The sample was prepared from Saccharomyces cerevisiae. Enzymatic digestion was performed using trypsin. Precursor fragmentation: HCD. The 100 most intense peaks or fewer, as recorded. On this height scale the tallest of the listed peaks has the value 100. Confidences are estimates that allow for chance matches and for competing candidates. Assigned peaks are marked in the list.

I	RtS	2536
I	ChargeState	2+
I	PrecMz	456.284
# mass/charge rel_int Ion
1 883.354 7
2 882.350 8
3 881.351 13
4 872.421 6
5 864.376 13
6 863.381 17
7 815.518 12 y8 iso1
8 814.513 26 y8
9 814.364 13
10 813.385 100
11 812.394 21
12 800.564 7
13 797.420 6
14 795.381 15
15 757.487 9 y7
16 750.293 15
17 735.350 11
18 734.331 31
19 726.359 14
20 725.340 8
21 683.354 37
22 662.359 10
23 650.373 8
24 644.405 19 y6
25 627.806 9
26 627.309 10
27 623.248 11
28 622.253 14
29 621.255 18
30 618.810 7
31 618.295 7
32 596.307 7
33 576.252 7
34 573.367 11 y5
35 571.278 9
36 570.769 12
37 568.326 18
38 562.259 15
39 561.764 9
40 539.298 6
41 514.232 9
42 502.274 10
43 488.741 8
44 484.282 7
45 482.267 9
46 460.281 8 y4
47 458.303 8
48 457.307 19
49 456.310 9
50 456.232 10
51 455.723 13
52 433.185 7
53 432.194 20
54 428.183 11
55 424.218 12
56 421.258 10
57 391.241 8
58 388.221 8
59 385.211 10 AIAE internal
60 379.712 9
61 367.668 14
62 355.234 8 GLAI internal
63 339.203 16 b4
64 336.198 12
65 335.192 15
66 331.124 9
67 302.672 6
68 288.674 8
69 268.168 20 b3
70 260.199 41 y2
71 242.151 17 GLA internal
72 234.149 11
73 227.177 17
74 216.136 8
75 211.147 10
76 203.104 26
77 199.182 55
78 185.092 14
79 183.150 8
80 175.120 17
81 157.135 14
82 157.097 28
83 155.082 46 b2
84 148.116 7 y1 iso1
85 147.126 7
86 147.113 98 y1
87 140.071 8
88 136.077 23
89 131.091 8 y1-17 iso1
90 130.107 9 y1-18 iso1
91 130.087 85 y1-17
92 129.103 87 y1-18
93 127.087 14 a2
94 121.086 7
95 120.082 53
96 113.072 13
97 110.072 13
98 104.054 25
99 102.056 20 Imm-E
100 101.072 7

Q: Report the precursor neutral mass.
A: The expression (m/z − 1.00728) × 2 evaluates to 910.553 Da.

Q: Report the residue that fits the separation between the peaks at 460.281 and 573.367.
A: The residue matching the gap of 113.086 is leucine or isoleucine (L/I), residue mass 113.084.

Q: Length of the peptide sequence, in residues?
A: 9 residues in total.

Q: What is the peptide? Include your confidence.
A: PGLAIAEIK
How sure: very strong

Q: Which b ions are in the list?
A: b2, b3 and b4.

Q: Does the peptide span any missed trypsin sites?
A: None were missed.

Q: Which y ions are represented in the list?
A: y1, y2, y4, y5, y6, y7 and y8.

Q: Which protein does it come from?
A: Succinate dehydrogenase [ubiquinone] iron-sulfur subunit, mitochondrial (SDH2, P21801), residues 252 to 260.